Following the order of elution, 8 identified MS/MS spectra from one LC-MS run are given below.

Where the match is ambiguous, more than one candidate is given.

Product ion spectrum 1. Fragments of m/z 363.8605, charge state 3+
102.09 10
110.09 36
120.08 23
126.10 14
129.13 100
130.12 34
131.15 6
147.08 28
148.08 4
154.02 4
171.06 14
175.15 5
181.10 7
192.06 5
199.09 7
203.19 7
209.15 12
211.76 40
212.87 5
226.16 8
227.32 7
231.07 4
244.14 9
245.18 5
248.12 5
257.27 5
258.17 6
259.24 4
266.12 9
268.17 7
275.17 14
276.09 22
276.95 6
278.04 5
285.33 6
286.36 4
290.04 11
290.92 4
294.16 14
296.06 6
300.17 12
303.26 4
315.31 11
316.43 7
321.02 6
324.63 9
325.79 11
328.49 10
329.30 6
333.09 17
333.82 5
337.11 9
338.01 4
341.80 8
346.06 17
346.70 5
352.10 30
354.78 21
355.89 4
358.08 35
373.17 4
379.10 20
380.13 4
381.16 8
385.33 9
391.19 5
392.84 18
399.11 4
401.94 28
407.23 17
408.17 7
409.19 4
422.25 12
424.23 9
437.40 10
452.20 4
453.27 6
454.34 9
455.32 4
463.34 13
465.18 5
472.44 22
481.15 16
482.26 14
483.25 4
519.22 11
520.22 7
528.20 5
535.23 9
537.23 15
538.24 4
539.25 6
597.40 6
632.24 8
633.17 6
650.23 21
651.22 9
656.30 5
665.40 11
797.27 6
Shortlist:
#1 ESAHKDFKK (prob. 99%)
Theoretical neutral mass: 1088.5615 Da; Explained intensity: 35%; Cleavages seen: 7 of 8; Order taken from the database: E1-S2
Peak annotations: y1 +K = 147.08 | y2 +K = 275.17 | y3 +F = 422.25 | y3(2+) = 211.76 | y4 +D = 537.23 | y5 +K = 665.40 | y5(2+) = 333.09 | y6(2+) +H = 401.94 | y7(2+) +A = 437.40 | y1-H2O = 129.13 | b2-H2O = 199.09 | b6-H2O(2+) = 325.79 | a1 = 102.09 | prec-H2O(3+) = 358.08 | immonium H = 110.09 | immonium F = 120.08 | y4 13C = 538.24

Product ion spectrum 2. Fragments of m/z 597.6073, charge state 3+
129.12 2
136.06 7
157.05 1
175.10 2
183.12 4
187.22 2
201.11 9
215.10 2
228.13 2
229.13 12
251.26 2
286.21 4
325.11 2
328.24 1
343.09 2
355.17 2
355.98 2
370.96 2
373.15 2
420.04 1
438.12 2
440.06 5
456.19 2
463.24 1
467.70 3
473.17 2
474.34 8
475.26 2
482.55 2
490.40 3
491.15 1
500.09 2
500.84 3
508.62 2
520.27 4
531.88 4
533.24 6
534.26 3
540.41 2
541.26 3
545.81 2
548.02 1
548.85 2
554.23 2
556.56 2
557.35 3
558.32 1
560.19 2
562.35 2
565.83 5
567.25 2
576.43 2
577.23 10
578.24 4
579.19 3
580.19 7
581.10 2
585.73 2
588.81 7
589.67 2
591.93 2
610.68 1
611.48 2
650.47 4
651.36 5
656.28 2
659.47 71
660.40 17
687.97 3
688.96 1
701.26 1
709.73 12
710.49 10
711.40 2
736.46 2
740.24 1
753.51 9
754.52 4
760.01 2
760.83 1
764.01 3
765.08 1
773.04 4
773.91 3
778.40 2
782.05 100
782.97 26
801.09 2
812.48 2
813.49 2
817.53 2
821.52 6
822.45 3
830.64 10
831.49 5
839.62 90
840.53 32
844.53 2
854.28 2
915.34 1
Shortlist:
#1 IDGSTPSADREAQC[Carbamidomethyl]QR (prob. 99%)
Theoretical neutral mass: 1789.8013 Da; Explained intensity: 52%; Cleavages seen: 9 of 15; Order taken from the database: P6-S7, D9-R10, E11-Q15
Peak annotations: y1 +R = 175.10 | y8(2+) = 531.88 | y9(2+) +A = 567.25 | y11(2+) +PS = 659.47 | y12(2+) +T = 709.73 | y13(2+) +S = 753.51 | y14(2+) +G = 782.05 | y15(2+) +D = 839.62 | b2 +ID = 229.13 | b10(2+) = 500.84 | y15-H2O(2+) = 830.64 | a2 = 201.11 | b5 or y7(2+) = 474.34

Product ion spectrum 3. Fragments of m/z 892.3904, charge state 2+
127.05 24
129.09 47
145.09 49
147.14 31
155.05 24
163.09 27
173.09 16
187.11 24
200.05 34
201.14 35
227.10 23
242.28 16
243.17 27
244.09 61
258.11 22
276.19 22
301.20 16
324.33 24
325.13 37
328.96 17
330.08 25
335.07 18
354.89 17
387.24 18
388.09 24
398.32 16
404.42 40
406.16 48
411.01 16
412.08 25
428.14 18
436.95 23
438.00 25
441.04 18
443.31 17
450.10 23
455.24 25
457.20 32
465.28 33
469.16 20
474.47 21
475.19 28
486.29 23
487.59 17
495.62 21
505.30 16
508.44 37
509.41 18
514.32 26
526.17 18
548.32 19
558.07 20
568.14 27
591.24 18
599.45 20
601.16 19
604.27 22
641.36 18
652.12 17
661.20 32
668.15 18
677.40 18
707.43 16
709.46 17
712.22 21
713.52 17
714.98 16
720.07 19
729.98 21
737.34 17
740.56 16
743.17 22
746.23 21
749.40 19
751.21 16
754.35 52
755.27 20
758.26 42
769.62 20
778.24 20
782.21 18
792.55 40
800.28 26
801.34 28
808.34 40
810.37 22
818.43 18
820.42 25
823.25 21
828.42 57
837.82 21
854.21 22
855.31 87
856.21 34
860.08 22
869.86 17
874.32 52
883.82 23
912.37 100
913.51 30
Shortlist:
#1 GAAEGGGGEGEGPPGEAGAEK (prob. 99%)
Theoretical neutral mass: 1782.7656 Da; Explained intensity: 25%; Cleavages seen: 13 of 20; Order taken from the database: G1-A2, G7-G10, A17-A19
Peak annotations: y1 +K = 147.14 | y2 +E = 276.19 | y5 +AGA = 475.19 | y6 +E = 604.27 | y7 +G = 661.20 | y8 +P = 758.26 | y9 +P = 855.31 | y10 +G = 912.37 | y19(2+) = 828.42 | b2 +GA = 129.09 | b3 +A = 200.05 | b4 +E = 328.96 | b6 +GG = 443.31 | b10 = 743.17 | b9-H2O = 668.15 | b11-H2O = 854.21 | y9 13C = 856.21 | y10 13C = 913.51

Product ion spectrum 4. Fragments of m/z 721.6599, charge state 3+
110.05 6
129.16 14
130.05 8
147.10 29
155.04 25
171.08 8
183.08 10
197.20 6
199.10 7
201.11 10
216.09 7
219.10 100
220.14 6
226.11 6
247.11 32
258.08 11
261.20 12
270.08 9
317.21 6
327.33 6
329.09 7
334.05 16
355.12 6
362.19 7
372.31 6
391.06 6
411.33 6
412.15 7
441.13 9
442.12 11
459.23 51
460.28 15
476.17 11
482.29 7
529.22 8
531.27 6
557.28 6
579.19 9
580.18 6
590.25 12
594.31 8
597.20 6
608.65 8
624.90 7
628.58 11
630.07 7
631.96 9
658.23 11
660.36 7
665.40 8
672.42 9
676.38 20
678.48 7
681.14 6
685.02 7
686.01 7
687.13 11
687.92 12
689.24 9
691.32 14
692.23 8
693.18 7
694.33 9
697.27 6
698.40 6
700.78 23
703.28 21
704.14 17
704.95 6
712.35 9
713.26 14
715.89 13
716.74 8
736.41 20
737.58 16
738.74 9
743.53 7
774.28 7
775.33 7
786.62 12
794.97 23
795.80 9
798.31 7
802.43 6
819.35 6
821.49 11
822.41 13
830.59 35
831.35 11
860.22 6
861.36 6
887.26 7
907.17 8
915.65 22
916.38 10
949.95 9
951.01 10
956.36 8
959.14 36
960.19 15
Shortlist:
#1 M[Oxidation]VSGLANTADAC[Carbamidomethyl]HQTMPTNK (prob. 99%)
Theoretical neutral mass: 2161.9555 Da; Explained intensity: 40%; Cleavages seen: 16 of 19; Order taken from the database: M1-V2, T8-A9, A11-C12
Peak annotations: y1 +K = 147.10 | y2 +N = 261.20 | y3 +T = 362.19 | y4 +P = 459.23 | y5 +M = 590.25 | y6 +T = 691.32 | y7 +Q = 819.35 | y8 +H = 956.36 | y10(2+) +AC[Carbamidomethyl] = 594.31 | y14(2+) = 794.97 | y15(2+) +A = 830.59 | y17(2+) +GL = 915.65 | y18(2+) +S = 959.14 | b2 +M[Oxidation]V = 247.11 | b3 +S = 334.05 | b4 +G = 391.06 | b7 +LAN = 689.24 | b9 +TA = 861.36 | b6-H2O = 557.28 | a2 = 219.10 | prec-H2O(3+) = 715.89 | immonium H = 110.05 | y4 13C = 460.28 | y6 13C = 692.23

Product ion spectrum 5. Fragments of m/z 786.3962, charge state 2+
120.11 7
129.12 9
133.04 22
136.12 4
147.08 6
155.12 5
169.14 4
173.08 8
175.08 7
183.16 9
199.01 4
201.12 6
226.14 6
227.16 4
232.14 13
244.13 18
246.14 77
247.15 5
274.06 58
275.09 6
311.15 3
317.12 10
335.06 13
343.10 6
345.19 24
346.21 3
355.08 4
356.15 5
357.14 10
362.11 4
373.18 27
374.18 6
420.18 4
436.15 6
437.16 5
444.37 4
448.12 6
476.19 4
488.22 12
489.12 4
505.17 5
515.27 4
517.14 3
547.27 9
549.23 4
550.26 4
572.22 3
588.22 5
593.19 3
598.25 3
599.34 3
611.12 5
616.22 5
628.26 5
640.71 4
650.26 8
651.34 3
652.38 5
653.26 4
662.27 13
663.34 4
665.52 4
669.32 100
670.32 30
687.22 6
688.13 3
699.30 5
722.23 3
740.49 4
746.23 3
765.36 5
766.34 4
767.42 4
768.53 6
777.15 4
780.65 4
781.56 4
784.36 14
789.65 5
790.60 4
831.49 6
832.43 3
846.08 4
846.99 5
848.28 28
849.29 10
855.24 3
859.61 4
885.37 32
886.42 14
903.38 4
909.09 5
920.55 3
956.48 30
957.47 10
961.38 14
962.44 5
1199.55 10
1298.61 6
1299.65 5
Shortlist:
#1 C[Carbamidomethyl]LVDQATDPNILGR (prob. 99%)
Theoretical neutral mass: 1570.7773 Da; Explained intensity: 56%; Cleavages seen: 10 of 13; Order taken from the database: C1-L2, N10-L12
Peak annotations: y1 +R = 175.08 | y2 +G = 232.14 | y5 +NIL = 572.22 | y6 +P = 669.32 | y7 +D = 784.36 | y8 +T = 885.37 | y9 +A = 956.48 | y11 +DQ = 1199.55 | y12 +V = 1298.61 | b2 +C[Carbamidomethyl]L = 274.06 | b3 +V = 373.18 | b4 +D = 488.22 | b5 +Q = 616.22 | b6 +A = 687.22 | b8 +TD = 903.38 | y6-NH3 = 652.38 | y7-NH3 = 767.42 | b3-H2O = 355.08 | b5-H2O = 598.25 | a1 = 133.04 | a2 = 246.14 | a5 = 588.22 | y3 or a3 = 345.19 | b3 13C = 374.18 | b4 13C = 489.12 | y6 13C = 670.32 | y8 13C = 886.42 | y9 13C = 957.47 | y12 13C = 1299.65

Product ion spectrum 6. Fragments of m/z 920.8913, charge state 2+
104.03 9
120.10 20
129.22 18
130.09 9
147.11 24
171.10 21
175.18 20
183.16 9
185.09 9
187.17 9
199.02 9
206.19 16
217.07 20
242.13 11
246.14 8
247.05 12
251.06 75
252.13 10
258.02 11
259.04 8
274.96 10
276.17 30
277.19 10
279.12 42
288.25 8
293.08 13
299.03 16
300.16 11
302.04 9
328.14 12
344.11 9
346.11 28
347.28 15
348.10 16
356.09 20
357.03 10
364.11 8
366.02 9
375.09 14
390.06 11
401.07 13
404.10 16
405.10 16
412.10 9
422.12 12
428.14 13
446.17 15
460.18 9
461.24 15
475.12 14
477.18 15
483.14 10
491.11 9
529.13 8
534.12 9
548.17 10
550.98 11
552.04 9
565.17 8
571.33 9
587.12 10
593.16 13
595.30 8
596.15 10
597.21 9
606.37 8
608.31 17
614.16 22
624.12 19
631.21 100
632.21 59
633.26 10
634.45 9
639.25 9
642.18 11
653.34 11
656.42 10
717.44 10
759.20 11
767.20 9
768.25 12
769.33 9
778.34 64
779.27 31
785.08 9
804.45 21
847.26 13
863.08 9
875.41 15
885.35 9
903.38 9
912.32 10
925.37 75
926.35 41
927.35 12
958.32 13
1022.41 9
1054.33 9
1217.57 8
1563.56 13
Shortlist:
#1 MFSEEYEFFPEETR (prob. 99%)
Theoretical neutral mass: 1839.7662 Da; Explained intensity: 38%; Cleavages seen: 11 of 13; Order taken from the database: M1-F2
Peak annotations: y1 +R = 175.18 | y2 +T = 276.17 | y3 +E = 405.10 | y4 +E = 534.12 | y5 +P = 631.21 | y6 +F = 778.34 | y7 +F = 925.37 | y8 +E = 1054.33 | y9 +Y = 1217.57 | b2 +MF = 279.12 | b3 +S = 366.02 | b5 +EE = 624.12 | b3-H2O = 348.10 | b4-H2O = 477.18 | a2 = 251.06 | a5 = 596.15 | a6 = 759.20 | immonium F = 120.10 | y6 13C = 779.27 | y7 13C = 926.35

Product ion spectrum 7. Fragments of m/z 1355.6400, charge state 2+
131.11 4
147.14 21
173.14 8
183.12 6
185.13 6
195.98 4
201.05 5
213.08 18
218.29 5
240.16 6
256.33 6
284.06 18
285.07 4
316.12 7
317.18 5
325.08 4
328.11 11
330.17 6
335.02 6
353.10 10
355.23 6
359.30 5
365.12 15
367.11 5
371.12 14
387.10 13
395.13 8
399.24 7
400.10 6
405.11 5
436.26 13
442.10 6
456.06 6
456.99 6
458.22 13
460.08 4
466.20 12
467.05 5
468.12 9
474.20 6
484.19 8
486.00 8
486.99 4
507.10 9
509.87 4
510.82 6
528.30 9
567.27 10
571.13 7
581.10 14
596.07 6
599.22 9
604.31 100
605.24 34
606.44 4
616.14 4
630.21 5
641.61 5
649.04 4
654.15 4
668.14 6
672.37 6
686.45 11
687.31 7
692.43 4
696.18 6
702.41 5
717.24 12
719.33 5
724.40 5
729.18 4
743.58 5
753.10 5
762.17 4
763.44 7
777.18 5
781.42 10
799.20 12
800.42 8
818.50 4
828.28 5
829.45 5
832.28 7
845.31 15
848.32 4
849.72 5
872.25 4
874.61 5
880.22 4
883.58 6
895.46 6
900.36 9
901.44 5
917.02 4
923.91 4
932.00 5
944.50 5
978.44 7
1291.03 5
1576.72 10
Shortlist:
#1 SLDPDASLTSFDEVDSGEQLPAAFAK (prob. 99%)
Theoretical neutral mass: 2709.2657 Da; Explained intensity: 43%; Cleavages seen: 15 of 25; Order taken from the database: S1-D3, P4-D5, S10-F11, D12-E18
Peak annotations: y1 +K = 147.14 | y2 +A = 218.29 | y3 +F = 365.12 | y4 +A = 436.26 | y5 +A = 507.10 | y6 +P = 604.31 | y7 +L = 717.24 | y8 +Q = 845.31 | y15 = 1576.72 | b3 +SLD = 316.12 | b5 +PD = 528.30 | b6 +A = 599.22 | b7 +S = 686.45 | b8 +L = 799.20 | b9 +T = 900.36 | b2-H2O = 183.12 | b4-H2O = 395.13 | b6-H2O = 581.10 | b7-H2O = 668.14 | b8-H2O = 781.42 | a2 = 173.14 | y6 13C = 605.24 | b7 13C = 687.31 | b9 13C = 901.44

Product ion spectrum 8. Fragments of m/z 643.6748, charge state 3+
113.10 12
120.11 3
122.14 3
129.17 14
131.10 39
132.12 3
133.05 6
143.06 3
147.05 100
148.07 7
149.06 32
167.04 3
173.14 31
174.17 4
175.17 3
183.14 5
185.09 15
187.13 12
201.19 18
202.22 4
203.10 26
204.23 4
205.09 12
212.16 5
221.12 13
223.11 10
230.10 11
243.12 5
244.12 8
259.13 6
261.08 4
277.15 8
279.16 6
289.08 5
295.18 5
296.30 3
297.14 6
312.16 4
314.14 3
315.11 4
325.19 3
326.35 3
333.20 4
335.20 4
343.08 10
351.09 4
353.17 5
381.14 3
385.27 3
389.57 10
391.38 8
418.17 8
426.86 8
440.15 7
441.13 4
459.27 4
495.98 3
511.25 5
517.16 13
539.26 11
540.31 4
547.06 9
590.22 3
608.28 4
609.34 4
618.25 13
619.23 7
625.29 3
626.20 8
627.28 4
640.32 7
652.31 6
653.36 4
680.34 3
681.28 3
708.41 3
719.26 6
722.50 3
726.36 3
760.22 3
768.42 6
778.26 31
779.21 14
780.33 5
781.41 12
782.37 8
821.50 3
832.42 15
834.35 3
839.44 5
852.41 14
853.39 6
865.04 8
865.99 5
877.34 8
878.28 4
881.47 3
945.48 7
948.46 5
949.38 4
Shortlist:
#1 TVPLTQVLEAVC[Carbamidomethyl]TVENR (prob. 98%)
Theoretical neutral mass: 1928.0037 Da; Explained intensity: 24%; Cleavages seen: 10 of 16; Order taken from the database: T1-V2, P3-Q6, V7-L8, N16-R17
Peak annotations: y2 +NR = 289.08 | y3 +E = 418.17 | y4 +V = 517.16 | y5 +T = 618.25 | y6 +C[Carbamidomethyl] = 778.26 | y6(2+) = 389.57 | y7 +V = 877.34 | y8 +A = 948.46 | y9(2+) +E = 539.26 | y15(2+) = 865.04 | b2 +TV = 201.19 | b6 = 640.32 | b8 +VL = 852.41 | a2 = 173.14 | y6 13C = 779.21 | b8 13C = 853.39 | y7 13C = 878.28

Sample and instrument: Sample origin: Mus musculus. The study asks how the piRNA-guided protein MIWI2 directs de novo DNA methylation of young transposable elements in male foetal germ cells. Anti-HA affinity purifications from foetal testes of mice carrying HA-tagged SPOCD1 were compared with the same purification from wild-type testes to find SPOCD1-associated proteins, with lysates treated with benzonase. The sample: material: foetal testis; time: embryonic day 16.5; genotype: Spocd1 HA-tagged (Spocd1HA/+); treatment: benzonase; extract: anti-HA immunoprecipitation. Digestion of the proteins employed trypsin. Instrument used: Orbitrap Fusion Lumos. Fragmentation used: HCD. MS2 resolution: low (0.5 m/z tolerance).